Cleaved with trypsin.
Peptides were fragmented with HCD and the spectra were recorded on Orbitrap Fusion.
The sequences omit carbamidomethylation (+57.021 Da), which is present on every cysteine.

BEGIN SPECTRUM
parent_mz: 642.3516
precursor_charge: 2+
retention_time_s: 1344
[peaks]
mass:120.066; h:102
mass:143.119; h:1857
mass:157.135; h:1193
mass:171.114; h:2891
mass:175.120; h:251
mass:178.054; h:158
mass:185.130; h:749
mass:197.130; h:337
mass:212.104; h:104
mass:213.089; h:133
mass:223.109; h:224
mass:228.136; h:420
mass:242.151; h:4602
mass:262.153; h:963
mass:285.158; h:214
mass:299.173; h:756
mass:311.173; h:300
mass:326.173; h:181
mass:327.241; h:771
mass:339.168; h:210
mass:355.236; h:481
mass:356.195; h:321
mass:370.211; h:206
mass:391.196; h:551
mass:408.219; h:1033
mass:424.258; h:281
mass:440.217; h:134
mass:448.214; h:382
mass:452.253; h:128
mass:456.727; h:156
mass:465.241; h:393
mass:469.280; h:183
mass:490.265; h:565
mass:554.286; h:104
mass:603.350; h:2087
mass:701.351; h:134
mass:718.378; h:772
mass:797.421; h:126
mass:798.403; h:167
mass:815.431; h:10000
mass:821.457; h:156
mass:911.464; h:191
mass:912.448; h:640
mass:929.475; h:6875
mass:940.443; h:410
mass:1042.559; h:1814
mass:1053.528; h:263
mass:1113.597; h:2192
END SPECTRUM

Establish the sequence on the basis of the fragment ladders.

The 2+ precursor ion, m/z 642.3516, has neutral mass 1282.689 Da.

y series (read from the C-terminus; start 19.018, water plus a proton):
y1 175.120: +156.102 = R
y2 262.153: +87.033 = S
y3 391.196: +129.043 = E
y4 490.265: +99.069 = V
y5 603.350: +113.085 = L/I
y6 718.378: +115.028 = D
y7 815.431: +97.053 = P
y8 929.475: +114.044 = N
y9 1042.559: +113.084 = L/I
y10 1113.597: +71.038 = A
Taking the last y ion from MH+ leaves 170.10 = a gap (could be A + V, or G + L/I, in either order)

Reading from the N-terminal end, the b series starts at a proton (1.007):
b2 171.114: +170.107 = a gap (could be A + V, or G + L/I, in either order)
b3 242.151: +71.037 = A
b4 355.236: +113.085 = L/I
b5 469.280: +114.044 = N

Together the steps give {170.107}ALNPDLVESR, with each open stretch written as its mass. Leu and Ile weigh the same, so both are written L.

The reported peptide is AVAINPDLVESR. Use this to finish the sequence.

AV weighs 170.106, for the gap of 170.107.
Total: 1282.688 Da calculated, 1282.689 Da from the precursor.

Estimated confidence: 0.99
Fragment matches: 815.431: y7+ | 929.475: y8+ | 242.151: b3+ | 171.114: b2+ | 1113.597: y10+ | 603.350: y5+ | 143.119: a2+ | 1042.559: y9+ | 157.135: internal AI-CO | 408.219: y7++ | 262.153: y2+ | 718.378: y6+ | 327.241: a4+ | 299.173: internal AIN | 185.130: internal AI | 912.448: y8-NH3+ | 490.265: y4+ | 391.196: y3+ | 355.236: b4+ | 228.136: internal IN | 465.241: y8++ | 175.120: y1+ | 911.464: y8-H2O+ | 469.280: b5+ | 326.173: internal PDL | 798.403: y7-NH3+ | 456.727: y8-NH3++ | 701.351: y6-NH3+ | 440.217: internal INPD | 213.089: internal PD | 452.253: b5-NH3+ | 797.421: y7-H2O+ | 554.286: internal PDLVE | 212.104: internal NP